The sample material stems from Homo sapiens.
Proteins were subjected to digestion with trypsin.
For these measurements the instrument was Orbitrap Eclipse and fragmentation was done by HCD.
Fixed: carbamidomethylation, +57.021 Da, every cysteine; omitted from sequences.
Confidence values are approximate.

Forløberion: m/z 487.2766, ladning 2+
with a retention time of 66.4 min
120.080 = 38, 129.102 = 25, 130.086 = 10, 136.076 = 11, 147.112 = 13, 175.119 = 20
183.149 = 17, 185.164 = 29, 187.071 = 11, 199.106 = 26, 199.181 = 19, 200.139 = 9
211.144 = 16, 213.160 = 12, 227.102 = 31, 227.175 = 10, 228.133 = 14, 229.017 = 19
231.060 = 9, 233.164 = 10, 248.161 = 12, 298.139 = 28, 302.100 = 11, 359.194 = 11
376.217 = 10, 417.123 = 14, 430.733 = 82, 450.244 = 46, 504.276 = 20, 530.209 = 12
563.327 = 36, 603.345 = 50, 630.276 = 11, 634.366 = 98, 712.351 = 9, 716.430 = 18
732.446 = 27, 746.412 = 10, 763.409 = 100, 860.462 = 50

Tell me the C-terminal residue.
Arginine (R).

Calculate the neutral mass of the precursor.
By the relation M = (m/z − 1.00728) × 2, M is 972.539 Da.

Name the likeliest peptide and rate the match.
LPEALGAFR (99%)

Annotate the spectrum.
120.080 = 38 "imm. F", 129.102 = 25 "unassigned", 130.086 = 10 "unassigned", 136.076 = 11 "unassigned", 147.112 = 13 "unassigned", 175.119 = 20 "y1"
183.149 = 17 "a2", 185.164 = 29 "unassigned", 187.071 = 11 "unassigned", 199.106 = 26 "int(PE-CO)", 199.181 = 19 "unassigned", 200.139 = 9 "unassigned"
211.144 = 16 "b2", 213.160 = 12 "unassigned", 227.102 = 31 "int(PE)", 227.175 = 10 "unassigned", 228.133 = 14 "unassigned", 229.017 = 19 "unassigned"
231.060 = 9 "unassigned", 233.164 = 10 "unassigned", 248.161 = 12 "unassigned", 298.139 = 28 "int(PEA)", 302.100 = 11 "unassigned", 359.194 = 11 "unassigned"
376.217 = 10 "unassigned", 417.123 = 14 "unassigned", 430.733 = 82 "y8++", 450.244 = 46 "y4", 504.276 = 20 "unassigned", 530.209 = 12 "unassigned"
563.327 = 36 "y5", 603.345 = 50 "unassigned", 630.276 = 11 "unassigned", 634.366 = 98 "y6", 712.351 = 9 "unassigned", 716.430 = 18 "unassigned"
732.446 = 27 "unassigned", 746.412 = 10 "unassigned", 763.409 = 100 "y7", 860.462 = 50 "y8"
Apparently also in the isolation window: VLDDGELLVQQTK (3+, m/z 486.60): y1 147.11, b2 213.16, y2 248.16, y3 376.22, y4 504.28, y5 603.35, y6 716.43